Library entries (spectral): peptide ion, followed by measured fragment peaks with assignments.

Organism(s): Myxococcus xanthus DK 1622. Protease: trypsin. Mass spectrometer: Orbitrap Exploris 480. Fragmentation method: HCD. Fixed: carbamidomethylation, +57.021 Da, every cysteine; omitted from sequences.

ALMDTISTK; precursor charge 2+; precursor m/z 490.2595
[255.145, 3.4%];[271.176, 4.3%];[276.156, 3.5%];[280.626, 3.9%];[335.193, 18.9%] y3;[345.223, 3.6%];[348.123, 6.8%] internal MDT;[398.200, 5.2%] y7^2
[404.247, 3.7%];[423.160, 4.9%];[441.173, 4.1%];[448.276, 5.3%] y4;[468.294, 7.7%];[472.199, 3.8%];[473.251, 4.4%];[529.312, 6.9%]
[549.326, 18.0%] y5;[570.233, 4.3%];[584.349, 5.8%];[592.263, 3.8%];[620.346, 5.5%];[633.883, 11.8%];[643.395, 3.5%];[646.362, 5.4%]
[647.347, 3.3%];[648.318, 3.9%];[664.352, 40.9%] y6;[677.857, 4.0%];[702.395, 4.0%];[717.275, 9.9%];[718.289, 4.1%];[741.463, 5.2%]
[742.466, 18.2%];[775.423, 7.1%];[777.390, 5.5%];[795.391, 100.0%] y7;[837.487, 3.8%];[841.530, 4.5%];[859.460, 3.3%];[908.479, 3.5%] y8
Certainty: 99%